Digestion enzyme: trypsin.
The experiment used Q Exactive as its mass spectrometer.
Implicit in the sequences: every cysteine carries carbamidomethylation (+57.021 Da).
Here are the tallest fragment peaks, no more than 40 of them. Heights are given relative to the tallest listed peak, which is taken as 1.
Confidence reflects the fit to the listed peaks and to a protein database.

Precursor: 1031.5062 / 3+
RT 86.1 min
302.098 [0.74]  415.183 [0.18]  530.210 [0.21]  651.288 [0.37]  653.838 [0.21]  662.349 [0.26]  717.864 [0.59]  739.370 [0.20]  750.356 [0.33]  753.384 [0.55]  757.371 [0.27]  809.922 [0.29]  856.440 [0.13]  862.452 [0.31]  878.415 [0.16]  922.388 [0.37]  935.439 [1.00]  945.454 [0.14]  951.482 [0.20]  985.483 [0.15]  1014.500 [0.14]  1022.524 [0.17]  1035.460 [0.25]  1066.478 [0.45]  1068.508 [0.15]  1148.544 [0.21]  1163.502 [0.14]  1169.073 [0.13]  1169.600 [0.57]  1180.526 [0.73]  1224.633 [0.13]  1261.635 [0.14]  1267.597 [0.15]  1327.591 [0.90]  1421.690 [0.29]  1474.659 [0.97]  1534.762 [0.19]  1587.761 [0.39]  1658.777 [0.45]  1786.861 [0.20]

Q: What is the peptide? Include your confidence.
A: {"DADLDKVVELAHQALFFNMGQVCTAGSR": "confident"}

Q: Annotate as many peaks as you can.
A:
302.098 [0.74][b3]  415.183 [0.18][b4]  530.210 [0.21][b5]  651.288 [0.37][y6]  653.838 [0.21][b12++]  662.349 [0.26][unassigned]  717.864 [0.59][b13++]  739.370 [0.20][b7-H2O]  750.356 [0.33][y7]  753.384 [0.55][b14++]  757.371 [0.27][b7]  809.922 [0.29][b15++]  856.440 [0.13][b8]  862.452 [0.31][unassigned]  878.415 [0.16][y8]  922.388 [0.37][unassigned]  935.439 [1.00][y9]  945.454 [0.14][unassigned]  951.482 [0.20][unassigned]  985.483 [0.15][b9]  1014.500 [0.14][unassigned]  1022.524 [0.17][unassigned]  1035.460 [0.25][unassigned]  1066.478 [0.45][y10]  1068.508 [0.15][unassigned]  1148.544 [0.21][unassigned]  1163.502 [0.14][y11-NH3]  1169.073 [0.13][unassigned]  1169.600 [0.57][b11]  1180.526 [0.73][y11]  1224.633 [0.13][unassigned]  1261.635 [0.14][unassigned]  1267.597 [0.15][unassigned]  1327.591 [0.90][y12]  1421.690 [0.29][unassigned]  1474.659 [0.97][y13]  1534.762 [0.19][unassigned]  1587.761 [0.39][unassigned]  1658.777 [0.45][y15]  1786.861 [0.20][unassigned]